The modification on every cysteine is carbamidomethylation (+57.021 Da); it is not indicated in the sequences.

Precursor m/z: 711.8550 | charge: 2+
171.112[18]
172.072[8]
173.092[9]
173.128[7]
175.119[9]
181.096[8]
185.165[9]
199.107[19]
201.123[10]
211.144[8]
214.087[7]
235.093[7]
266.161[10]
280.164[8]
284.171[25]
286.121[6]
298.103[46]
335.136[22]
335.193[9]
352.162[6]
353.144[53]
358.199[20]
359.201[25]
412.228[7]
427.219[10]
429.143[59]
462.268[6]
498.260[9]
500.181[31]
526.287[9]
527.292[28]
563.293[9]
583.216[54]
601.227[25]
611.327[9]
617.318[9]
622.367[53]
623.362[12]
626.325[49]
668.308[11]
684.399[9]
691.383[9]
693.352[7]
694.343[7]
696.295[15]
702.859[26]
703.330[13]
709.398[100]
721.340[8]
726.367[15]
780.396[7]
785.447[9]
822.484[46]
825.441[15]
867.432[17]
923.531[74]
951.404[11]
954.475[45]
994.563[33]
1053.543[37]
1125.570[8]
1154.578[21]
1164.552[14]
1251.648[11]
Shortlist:
1. (-17.03)-QGEMATISPLQHK (confidence 99%)
Mods: cyclisation to pyroglutamate on the N-terminus; Share of listed intensity explained: 48%; Precursor neutral mass: 1421.695 Da
Annotated peaks: [(284.17, "y2"), (412.23, "y3"), (622.37, "y5"), (709.40, "y6"), (822.48, "y7"), (923.53, "y8"), (462.27, "y8^2+"), (994.56, "y9"), (298.10, "b3"), (429.14, "b4"), (500.18, "b5"), (601.23, "b6"), (266.16, "y2-H2O"), (691.38, "y6-H2O"), (583.22, "b6-H2O"), (696.30, "b7-H2O"), (173.09, "int(AT)"), (173.13, "int(IS-CO)"), (201.12, "int(IS)"), (211.14, "int(PL)")]

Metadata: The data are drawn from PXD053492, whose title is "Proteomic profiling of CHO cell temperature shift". The sample is from Cricetulus griseus. Conditions of this sample: strain: CHO-K1 (monoclonal antibody producing); material: cells; medium: SFM-II; treatment: 37 °C (no shift). Proteins were digested with trypsin. The mass spectrometer used was Orbitrap Eclipse, with HCD as the fragmentation method.